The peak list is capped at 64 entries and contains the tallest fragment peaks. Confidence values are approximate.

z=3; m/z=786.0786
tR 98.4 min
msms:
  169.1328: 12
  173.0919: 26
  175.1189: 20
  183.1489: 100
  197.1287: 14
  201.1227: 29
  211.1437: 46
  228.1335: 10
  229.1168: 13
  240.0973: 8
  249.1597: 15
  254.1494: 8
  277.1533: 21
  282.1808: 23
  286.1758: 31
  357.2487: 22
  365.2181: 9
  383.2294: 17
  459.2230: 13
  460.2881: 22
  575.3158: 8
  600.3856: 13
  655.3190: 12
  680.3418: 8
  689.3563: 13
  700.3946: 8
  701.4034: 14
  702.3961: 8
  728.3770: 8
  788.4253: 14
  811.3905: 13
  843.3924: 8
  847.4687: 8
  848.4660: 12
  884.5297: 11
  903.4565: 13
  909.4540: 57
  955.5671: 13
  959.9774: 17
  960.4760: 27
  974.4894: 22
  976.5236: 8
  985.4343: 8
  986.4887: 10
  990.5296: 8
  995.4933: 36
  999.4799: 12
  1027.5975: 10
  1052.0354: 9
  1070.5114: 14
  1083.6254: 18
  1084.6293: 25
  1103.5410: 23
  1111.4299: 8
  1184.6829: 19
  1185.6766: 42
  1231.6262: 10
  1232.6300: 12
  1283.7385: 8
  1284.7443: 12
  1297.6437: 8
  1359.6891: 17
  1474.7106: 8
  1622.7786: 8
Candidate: GVPIATPVFDGAKEADVNDALTR - 99%
Explained intensity: 38%
Bond coverage: 16 of 22
Protein: DNA-directed RNA polymerase subunit beta (rpoB, Q5LMQ5)
Residues: 1211-1233
Neutral mass: 2355.214 Da
Order not fixed by the main ion series: G1-P3, P7-V8, G11-A12, A20-T22
Peak annotations: 175.1189: y1 +R; 460.2881: y4 +ALT; 575.3158: y5 +D; 689.3563: y6 +N; 788.4253: y7 +V; 903.4565: y8 +D; 974.4894: y9 +A; 1103.5410: y10 +E; 1231.6262: y11 +K; 1359.6891: y13 +GA; 680.3418: y13++; 1474.7106: y14 +D; 811.3905: y15++ +F; 909.4540: y17++ +PV; 959.9774: y18++ +T; 995.4933: y19++ +A; 1052.0354: y20++ +I; 254.1494: b3 +GVP; 986.4887: y19-H2O++; 282.1808: PIA internal; 383.2294: PIAT internal; 459.2230: PVFD internal; 960.4760: y18++ isotope; 1232.6300: y11 isotope
Likely interfering peptide: TAIVTGAANGIGLAIAR (2+), giving 173.0919: b2; 286.1758: b3; 600.3856: y6; 884.5297: y9; 955.5671: y10; 1083.6254: y12; 1283.7385: y14

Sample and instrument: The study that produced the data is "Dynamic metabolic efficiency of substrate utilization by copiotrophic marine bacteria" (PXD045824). Species in the dataset: Alteromonas macleodii and Ruegeria pomeroyi DSS-3. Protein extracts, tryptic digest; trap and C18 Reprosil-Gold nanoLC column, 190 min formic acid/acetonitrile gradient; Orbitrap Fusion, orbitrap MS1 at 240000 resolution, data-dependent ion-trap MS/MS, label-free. The sample: strain: DSS-3; material: cells; medium: acetate. Digestion of the proteins employed trypsin. Note that the instrument was Orbitrap Fusion.